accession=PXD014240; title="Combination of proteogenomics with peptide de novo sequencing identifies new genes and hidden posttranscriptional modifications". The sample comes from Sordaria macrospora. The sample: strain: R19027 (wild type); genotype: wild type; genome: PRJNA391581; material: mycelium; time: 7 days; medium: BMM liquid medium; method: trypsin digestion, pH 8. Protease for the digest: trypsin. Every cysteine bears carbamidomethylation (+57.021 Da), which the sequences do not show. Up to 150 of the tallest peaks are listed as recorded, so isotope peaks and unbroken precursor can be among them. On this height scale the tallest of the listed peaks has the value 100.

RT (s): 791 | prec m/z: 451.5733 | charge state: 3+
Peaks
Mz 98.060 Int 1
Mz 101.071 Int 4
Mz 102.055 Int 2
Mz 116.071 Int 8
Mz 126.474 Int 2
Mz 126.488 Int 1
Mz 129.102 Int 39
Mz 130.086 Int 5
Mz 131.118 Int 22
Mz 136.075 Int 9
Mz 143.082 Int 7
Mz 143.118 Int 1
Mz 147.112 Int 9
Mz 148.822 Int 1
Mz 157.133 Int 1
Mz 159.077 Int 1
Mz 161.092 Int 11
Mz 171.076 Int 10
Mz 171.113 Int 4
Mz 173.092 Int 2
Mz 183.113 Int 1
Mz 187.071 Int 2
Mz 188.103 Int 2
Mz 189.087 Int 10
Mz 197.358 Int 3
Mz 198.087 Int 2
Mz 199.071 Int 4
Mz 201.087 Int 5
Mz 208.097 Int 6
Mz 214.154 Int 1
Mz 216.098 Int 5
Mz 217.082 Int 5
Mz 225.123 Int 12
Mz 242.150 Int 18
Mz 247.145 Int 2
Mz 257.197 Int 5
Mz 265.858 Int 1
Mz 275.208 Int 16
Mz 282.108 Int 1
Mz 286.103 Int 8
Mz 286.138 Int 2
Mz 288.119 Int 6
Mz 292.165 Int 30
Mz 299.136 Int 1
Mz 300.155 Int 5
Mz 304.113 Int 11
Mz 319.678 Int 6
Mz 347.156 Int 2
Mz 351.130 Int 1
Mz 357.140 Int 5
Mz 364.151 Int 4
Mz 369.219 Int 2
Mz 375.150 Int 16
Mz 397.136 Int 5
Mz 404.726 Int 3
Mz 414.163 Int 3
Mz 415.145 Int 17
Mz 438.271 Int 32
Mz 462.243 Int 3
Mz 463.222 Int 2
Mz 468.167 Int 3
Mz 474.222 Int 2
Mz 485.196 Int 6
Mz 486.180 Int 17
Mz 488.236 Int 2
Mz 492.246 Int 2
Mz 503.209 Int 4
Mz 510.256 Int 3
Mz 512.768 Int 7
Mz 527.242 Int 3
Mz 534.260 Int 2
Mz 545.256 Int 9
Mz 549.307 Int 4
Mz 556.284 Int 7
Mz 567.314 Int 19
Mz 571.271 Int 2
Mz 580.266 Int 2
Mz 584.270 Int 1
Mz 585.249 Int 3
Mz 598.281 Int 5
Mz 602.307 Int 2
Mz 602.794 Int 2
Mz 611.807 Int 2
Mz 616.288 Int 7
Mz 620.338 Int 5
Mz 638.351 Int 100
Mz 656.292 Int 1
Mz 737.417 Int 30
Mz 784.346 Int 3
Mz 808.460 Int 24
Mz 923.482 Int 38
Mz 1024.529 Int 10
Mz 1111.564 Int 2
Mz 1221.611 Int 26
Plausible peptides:
  IQSTDAVAEYKK (99%)
Calculated mass: 1351.6983 Da | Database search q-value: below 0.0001 | Order not fixed by the main ion series: I1-Q2
Peak assignments:
ion	m/z
y5+	638.351
y1-H2O+	129.102
y8+	923.482
y3+	438.271
y6+	737.417
internal-YK	292.165
y11-H2O+	1221.611
y7+	808.460
y4+	567.314
b2+	242.150
internal-STDA	375.150
y2+	275.208
b2-NH3+	225.123
internal-STD	304.113
internal-ST-CO	161.092
internal-ST	189.087
internal-ST-H2O	171.076
y9+	1024.529
y1+	147.112
imm. Y	136.075
b5+	545.256
internal-STD-H2O	286.103
y10++	556.284
y9++	512.768
b6+	616.288
internal-TDA	288.119
y5++	319.678
y1-NH3+	130.086
internal-AE	201.087
internal-TD	217.082
y2-H2O+	257.197
b6-H2O+	598.281
y5-H2O+	620.338
internal-QS	216.098
internal-VAE	300.155
internal-TD-H2O	199.071
internal-AV	171.113
imm. Q	101.071
y4-H2O+	549.307
internal-AEY	364.151
b5-H2O+	527.242
y7++	404.726
y8++	462.243
internal-QS-H2O	198.087
internal-DAV	286.138
internal-AE-CO	173.092
y10+	1111.564
imm. E	102.055
internal-DA	187.071
y11-NH3++	611.807
internal-QS-CO	188.103
internal-AEYK	492.246
internal-AV-CO	143.118
a2+	214.154
internal-DA-CO	159.077